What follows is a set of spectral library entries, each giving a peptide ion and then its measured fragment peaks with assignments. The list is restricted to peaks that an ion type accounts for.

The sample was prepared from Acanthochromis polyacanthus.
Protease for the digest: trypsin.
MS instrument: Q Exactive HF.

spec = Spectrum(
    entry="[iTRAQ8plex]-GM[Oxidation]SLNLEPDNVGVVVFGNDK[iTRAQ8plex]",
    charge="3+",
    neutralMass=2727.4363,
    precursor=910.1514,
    m_z=np.array([129.10, 157.10, 171.15, 199.14, 213.09, 214.12, 256.17, 305.21, 327.13, 362.23, 426.20, 451.32, 483.22, 509.27, 566.35, 582.29, 596.30, 680.39, 709.38, 737.41, 759.43, 823.43, 867.45, 872.51, 884.48, 936.51, 983.55, 1001.55, 1037.56, 1048.52, 1065.55, 1082.61, 1238.70, 1277.63, 1391.67]),
    intensity=np.array([41, 71, 87, 74, 132, 68, 118, 127, 568, 63, 232, 421, 171, 60, 85, 78, 53, 107, 114, 397, 72, 233, 41, 68, 418, 225, 241, 247, 45, 42, 999, 155, 99, 39, 62]),
    ann=["int VG-CO", "int VG", "int VV-CO", "int VV", "int PD", "int NV", "int VGV", "cleaved tag", "int PDN", "b1", "int PDNV", "y1", "int PDNVG", "b2", "y2", "int PDNVGV", "b3", "y3", "b4", "y4", "b5-CH4SO", "b5", "y5-NH3", "b6-CH4SO", "y5", "b6", "y6", "b7-CH4SO", "a7", "b7-NH3", "b7", "y7", "y9", "b9", "b10"]
)
How sure: 99%

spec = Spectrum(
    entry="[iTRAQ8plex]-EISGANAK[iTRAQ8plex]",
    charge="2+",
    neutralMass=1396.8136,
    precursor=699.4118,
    m_z=np.array([305.21, 406.26, 434.25, 451.32, 519.34, 522.35, 547.34, 619.37, 634.37, 636.40, 673.38, 691.39, 707.43, 734.43, 762.43, 764.45, 851.49, 876.47, 919.51, 929.50, 947.51, 964.56]),
    intensity=np.array([179, 82, 999, 245, 66, 111, 281, 28, 118, 86, 32, 80, 39, 34, 117, 116, 189, 165, 29, 29, 125, 202]),
    ann=["cleaved tag", "a1", "b1", "y1", "a2", "y2", "b2", "y3-NH3", "b3", "y3", "b4-H2O", "b4", "y4", "a5", "b5", "y5", "y6", "b6", "a7", "b7-H2O", "b7", "y7"]
)
How sure: 99%

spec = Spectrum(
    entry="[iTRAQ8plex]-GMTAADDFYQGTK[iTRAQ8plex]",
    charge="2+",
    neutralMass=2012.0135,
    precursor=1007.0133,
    m_z=np.array([136.08, 305.21, 362.23, 451.32, 465.28, 493.27, 552.36, 566.33, 576.31, 594.32, 609.39, 647.34, 665.36, 719.43, 720.42, 736.39, 737.44, 851.42, 900.51, 966.45, 1047.58, 1085.52, 1113.51, 1162.60, 1248.57, 1276.58, 1348.65, 1404.63, 1461.67, 1520.73]),
    intensity=np.array([373, 307, 999, 684, 339, 674, 235, 54, 158, 436, 647, 131, 475, 54, 180, 310, 202, 610, 212, 873, 236, 54, 477, 213, 113, 304, 111, 223, 90, 57]),
    ann=["imm(Y)", "cleaved tag", "b1", "y1", "a2", "b2", "y2", "a3", "b3-H2O", "b3", "y3", "b4-H2O", "b4", "y4-H2O", "y4-NH3", "b5", "y4", "b6", "y5", "b7", "y6", "a8", "b8", "y7", "a9", "b9", "y9", "b10", "b11", "y11"]
)
How sure: 99%